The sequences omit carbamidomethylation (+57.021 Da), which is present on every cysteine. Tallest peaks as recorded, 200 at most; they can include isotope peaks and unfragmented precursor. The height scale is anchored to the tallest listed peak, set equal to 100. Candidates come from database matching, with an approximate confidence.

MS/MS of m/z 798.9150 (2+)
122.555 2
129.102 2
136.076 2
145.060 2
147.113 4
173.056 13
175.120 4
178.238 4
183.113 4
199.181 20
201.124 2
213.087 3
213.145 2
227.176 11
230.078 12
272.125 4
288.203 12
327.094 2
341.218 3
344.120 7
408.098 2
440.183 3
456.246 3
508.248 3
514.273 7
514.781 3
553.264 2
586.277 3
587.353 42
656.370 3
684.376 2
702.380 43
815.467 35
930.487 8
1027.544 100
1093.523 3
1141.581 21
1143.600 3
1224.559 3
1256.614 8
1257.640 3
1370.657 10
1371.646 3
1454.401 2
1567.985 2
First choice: LLNDNPDIN(deam)GLEIR [almost certain]
Formula: C68H113N19O25
Theoretical neutral mass: 1595.8155 Da
Precursor mass error: -0.0 ppm
Share of listed intensity explained: 85%
Bonds covered: 10 of 13
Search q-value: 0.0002
Protein: Phospholipase B-like (LOC113499113, A0A7E5W3S0)
Position in protein: 616-629
Neutral mass: 1595.815 Da
Order not shown by the fragments: G10-E12
Peak annotations: y(9) (1027.54), y(6) (702.38), y(5) (587.35), y(7) (815.47), y(10) (1141.58), a(2) (199.18), N(deam)G internal (173.06), y(2) (288.20), ND internal (230.08), b(2) (227.18), y(12) (1370.66), y(8) (930.49), y(11) (1256.61), NDN internal (344.12), y(9)^2 (514.27), y(1) (175.12), PD internal (213.09), b(4) (456.25), b(3) (341.22), b(5)-NH3 (553.26), N(deam)G-CO internal (145.06)

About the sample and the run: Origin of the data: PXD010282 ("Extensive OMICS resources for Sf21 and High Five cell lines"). Species listed for the study: Spodoptera frugiperda and Trichoplusia ni. The sample: strain: High Five; material: cells; extract: tryptic peptides, high pH reversed-phase prefractionated; method: MaxQuant Andromeda peak list, HCD FTMS. The peptides result from digestion with trypsin. Fragment m/z values are singly charged equivalents where a charge could be assigned, and as recorded otherwise.